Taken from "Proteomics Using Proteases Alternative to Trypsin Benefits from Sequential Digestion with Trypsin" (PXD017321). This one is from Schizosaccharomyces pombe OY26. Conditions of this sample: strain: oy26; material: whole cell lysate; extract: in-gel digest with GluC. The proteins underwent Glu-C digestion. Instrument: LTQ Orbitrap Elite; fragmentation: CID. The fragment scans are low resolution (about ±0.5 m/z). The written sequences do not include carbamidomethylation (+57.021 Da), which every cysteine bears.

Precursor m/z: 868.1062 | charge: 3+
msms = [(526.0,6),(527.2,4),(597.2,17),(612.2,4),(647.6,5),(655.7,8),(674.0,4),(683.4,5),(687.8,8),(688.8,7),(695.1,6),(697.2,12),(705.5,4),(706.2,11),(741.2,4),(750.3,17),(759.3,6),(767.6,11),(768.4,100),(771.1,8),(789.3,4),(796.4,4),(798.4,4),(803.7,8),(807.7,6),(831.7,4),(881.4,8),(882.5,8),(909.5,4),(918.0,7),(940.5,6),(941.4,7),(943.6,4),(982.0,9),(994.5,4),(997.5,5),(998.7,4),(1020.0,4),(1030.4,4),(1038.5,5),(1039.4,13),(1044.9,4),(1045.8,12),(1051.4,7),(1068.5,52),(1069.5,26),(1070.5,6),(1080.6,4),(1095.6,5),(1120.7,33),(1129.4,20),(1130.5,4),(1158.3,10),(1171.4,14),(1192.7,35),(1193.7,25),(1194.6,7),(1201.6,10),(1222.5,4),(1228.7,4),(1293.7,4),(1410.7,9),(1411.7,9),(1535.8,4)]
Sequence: SNSGPAGARAAGAPGSTPTLLKLYTDE [0.99]
PTMs: none; Calculated monoisotopic mass: 2601.3035 Da; Cleavages seen: 15 of 26; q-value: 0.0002; Taxon: Schizosaccharomyces pombe; Neutral mass: 2601.297 Da; Order taken from the database: S1-N2, S3-G4, A6-R9, P14-G15, L23-E27
Assigned peaks: 697.2 is y21^3 or b17-18^2; 706.2 is b17^2; 750.3 is y6-18; 768.4 is y6; 798.4 is b9; 803.7 is y15^2; 881.4 is y7; 918.0 is b21^2; 940.5 is b11; 982.0 is b22^2; 994.5 is y8; 997.5 is b12; 1068.5 is b13; 1069.5 is b13 isotope; 1080.6 is y22^2; 1095.6 is y9; 1129.4 is y23^2; 1192.7 is y10; 1193.7 is y10 isotope; 1201.6 is y25^2; 1222.5 is b15; 1293.7 is y11; 1410.7 is b17; 1411.7 is b17 isotope